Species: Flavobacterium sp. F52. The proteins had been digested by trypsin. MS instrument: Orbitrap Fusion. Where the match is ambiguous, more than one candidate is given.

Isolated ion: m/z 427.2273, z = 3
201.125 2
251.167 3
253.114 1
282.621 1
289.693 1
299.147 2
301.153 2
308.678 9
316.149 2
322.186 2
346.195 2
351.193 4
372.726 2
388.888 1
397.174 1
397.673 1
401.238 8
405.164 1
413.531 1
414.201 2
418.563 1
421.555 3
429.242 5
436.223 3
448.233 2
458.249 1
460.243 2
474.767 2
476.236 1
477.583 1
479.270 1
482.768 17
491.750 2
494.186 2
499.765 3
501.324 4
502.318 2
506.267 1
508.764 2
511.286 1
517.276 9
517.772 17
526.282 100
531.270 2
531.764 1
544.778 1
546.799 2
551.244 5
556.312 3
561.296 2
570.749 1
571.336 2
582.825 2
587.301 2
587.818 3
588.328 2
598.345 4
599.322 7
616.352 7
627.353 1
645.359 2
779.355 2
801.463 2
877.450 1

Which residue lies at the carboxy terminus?
The residue is arginine (R).

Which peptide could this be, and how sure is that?
DISYGKDGIRR, high

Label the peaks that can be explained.
501.324 y4, 251.167 y4^2+, 616.352 y5, 308.678 y5^2+, 372.726 y6^2+, 801.463 y7, 401.238 y7^2+, 482.768 y8^2+, 526.282 y9^2+, 351.193 y9^3+, 582.825 y10^2+, 388.888 y10^3+, 316.149 b3, 779.355 b7, 598.345 y5-H2O, 599.322 y5-NH3, 517.276 y9-H2O^2+, 517.772 y9-NH3^2+, 201.125 a2, 421.555 prec-NH3^3+